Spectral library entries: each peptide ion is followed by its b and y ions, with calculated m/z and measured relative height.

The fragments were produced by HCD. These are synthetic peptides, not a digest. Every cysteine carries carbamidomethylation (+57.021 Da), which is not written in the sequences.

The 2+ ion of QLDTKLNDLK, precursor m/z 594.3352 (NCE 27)
147.113	173	y1
242.150	79	b2
260.197	574	y2
357.177	36	b3
365.727	6	y6^2
375.224	27	y3
416.250	156	y7^2
458.225	13	b4
464.740	8	b8^2
473.764	65	y8^2
489.267	60	y4
521.282	20	b9^2
530.306	54	y9^2
586.320	999	b5
602.351	135	y5
699.404	15	b6
730.446	66	y6
813.446	11	b7
831.493	103	y7
928.473	174	b8
946.520	314	y8
1041.557	31	b9
1059.604	32	y9

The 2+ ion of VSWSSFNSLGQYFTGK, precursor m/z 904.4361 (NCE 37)
147.113	210	y1
187.108	240	b2
204.134	644	y2
305.182	999	y3
373.187	56	b3
452.250	693	y4
460.219	23	b4
547.251	13	b5
615.314	544	y5
694.320	13	b6
743.372	78	y6
800.394	540	y7
913.478	162	y8
1000.510	186	y9
1114.553	146	y10
1261.621	67	y11
1348.653	62	y12
1435.685	64	y13

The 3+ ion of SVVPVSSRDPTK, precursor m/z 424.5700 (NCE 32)
147.113	196	y1
187.108	710	b2
248.160	112	y2
286.176	54	b3
345.213	570	y3
395.706	42	y7^2
445.241	93	y8^2
460.240	15	y4
493.767	908	y9^2
543.301	147	y10^2
703.373	85	y6
790.405	999	y7
889.474	520	y8
986.527	132	y9

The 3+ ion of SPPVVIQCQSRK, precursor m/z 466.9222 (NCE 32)
147.113	150	y1
185.092	310	b2
282.145	36	b3
303.214	24	y2
339.671	22	y5^2
390.246	88	y3
403.701	68	y6^2
460.243	219	y7^2
480.282	30	b5
509.777	358	y8^2
518.305	117	y4
559.311	219	y9^2
607.837	999	y10^2
656.364	87	y11^2
678.335	347	y5
806.394	510	y6
919.478	556	y7
1018.546	508	y8
1117.615	73	y9

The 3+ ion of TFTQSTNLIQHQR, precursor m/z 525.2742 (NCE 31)
175.119	116	y1
249.123	329	b2
303.178	181	y2
350.171	69	b3
440.236	422	y3
454.757	63	y7^2
505.281	101	y8^2
548.797	599	y9^2
568.295	667	y4
612.826	157	y10^2
663.350	999	y11^2
681.379	433	y5
736.884	58	y12^2
794.463	164	y6
908.506	208	y7
1009.554	141	y8
1096.586	479	y9

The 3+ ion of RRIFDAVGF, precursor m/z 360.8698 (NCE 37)
157.108	45	b2^2
166.086	359	y1
223.108	85	y2
287.185	47	b4^2
313.210	9	b2
344.698	999	b5^2
380.217	98	b6^2
573.362	19	b4
688.389	32	b5
759.426	43	b6

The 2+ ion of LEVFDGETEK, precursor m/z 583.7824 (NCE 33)
147.113	63	y1
243.134	999	b2
276.155	37	y2
342.202	95	b3
377.203	130	y3
413.185	34	y7^2
462.719	11	y8^2
506.246	26	y4
563.267	227	y5
678.294	243	y6
825.362	434	y7
924.431	485	y8
1053.474	97	y9

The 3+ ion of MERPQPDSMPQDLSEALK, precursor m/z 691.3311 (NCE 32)
147.113	114	y1
260.197	65	y2
261.090	26	b2
321.655	39	b5^2
331.234	67	y3
417.191	115	b3
427.695	64	b7^2
452.243	14	y8^2
460.277	52	y4
471.211	180	b8^2
500.769	999	y9^2
514.244	18	b4
536.731	41	b9^2
547.309	145	y5
566.289	31	y10^2
642.303	368	b5
649.287	8	b11^2
660.393	132	y6
715.845	11	y13^2
739.356	11	b6
775.420	334	y7
854.383	259	b7
903.478	188	y8
906.451	14	y16^2
941.415	479	b8
970.973	11	y17^2
1000.531	858	y9
1072.455	478	b9
1131.571	23	y10
1218.604	22	y11